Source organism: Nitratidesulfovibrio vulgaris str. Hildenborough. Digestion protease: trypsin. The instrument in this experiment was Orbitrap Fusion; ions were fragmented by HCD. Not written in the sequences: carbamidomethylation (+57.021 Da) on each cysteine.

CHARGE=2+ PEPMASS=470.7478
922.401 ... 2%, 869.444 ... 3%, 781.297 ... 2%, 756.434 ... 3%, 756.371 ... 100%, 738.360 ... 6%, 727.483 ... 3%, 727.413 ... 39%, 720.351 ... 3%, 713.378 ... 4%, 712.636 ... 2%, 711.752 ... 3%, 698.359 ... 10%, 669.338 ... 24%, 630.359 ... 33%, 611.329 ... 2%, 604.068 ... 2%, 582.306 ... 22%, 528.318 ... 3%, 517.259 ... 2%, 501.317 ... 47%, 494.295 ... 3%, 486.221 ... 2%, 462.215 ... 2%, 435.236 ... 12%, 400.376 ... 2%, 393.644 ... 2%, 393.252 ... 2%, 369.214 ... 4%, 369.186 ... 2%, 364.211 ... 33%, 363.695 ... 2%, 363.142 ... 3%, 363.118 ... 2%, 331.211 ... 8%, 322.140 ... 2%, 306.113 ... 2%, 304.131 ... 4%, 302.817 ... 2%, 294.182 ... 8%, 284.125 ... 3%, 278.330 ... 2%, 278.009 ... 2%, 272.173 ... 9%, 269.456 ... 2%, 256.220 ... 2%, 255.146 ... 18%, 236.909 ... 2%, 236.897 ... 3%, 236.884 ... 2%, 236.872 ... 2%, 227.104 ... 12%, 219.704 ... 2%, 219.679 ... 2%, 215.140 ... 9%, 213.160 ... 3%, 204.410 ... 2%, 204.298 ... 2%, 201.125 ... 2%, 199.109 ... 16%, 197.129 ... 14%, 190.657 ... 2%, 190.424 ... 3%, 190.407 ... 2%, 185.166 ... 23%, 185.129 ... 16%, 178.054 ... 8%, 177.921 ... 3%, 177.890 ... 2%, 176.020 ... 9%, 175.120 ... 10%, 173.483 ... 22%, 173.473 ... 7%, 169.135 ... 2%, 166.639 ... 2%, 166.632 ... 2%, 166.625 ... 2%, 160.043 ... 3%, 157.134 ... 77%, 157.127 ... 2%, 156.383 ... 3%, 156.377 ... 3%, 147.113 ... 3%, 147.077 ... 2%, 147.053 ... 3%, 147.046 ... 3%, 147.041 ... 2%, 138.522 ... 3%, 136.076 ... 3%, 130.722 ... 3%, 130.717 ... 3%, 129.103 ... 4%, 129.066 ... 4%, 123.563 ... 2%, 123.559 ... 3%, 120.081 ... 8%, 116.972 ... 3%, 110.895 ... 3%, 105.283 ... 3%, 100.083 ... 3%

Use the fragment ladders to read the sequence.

For the precursor at m/z 470.7478 in charge state 2+, the neutral mass is 939.481 Da.

y ladder, starting at 19.018 for water plus a proton, read from the C-terminus:
y1 175.120: +156.102 = R
y2 272.173: +97.053 = P
y3 435.236: +163.063 = Y
y4 582.306: +147.070 = F
y5 669.338: +87.032 = S
y6 756.371: +87.033 = S
Delta (MH+ - last y): 184.12 = possibly A + L/I (order not shown)

Putting the steps together: (184.12 Da)SSFYPR. This is not a full sequence.

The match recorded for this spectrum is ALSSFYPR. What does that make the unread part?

The gap of 184.12 is AL, calculated 184.121.
The peptide's calculated mass is 939.481 Da.

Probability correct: 99%
Ion assignments:
120.081	imm F
136.076	imm Y
157.134	a2+
175.120	y1+
185.129	b2+
255.146	y2-NH3+
272.173	y2+
304.131	int SSF-H2O
322.140	int SSF
435.236	y3+
582.306	y4+
669.338	y5+
738.360	y6-H2O+
756.371	y6+
Likely also present: LVPEGIVGR, charge 2, m/z 470.28; its peaks: b2+ 213.160, y3+ 331.211, y5+ 501.317, y6+ 630.359, y7+ 727.413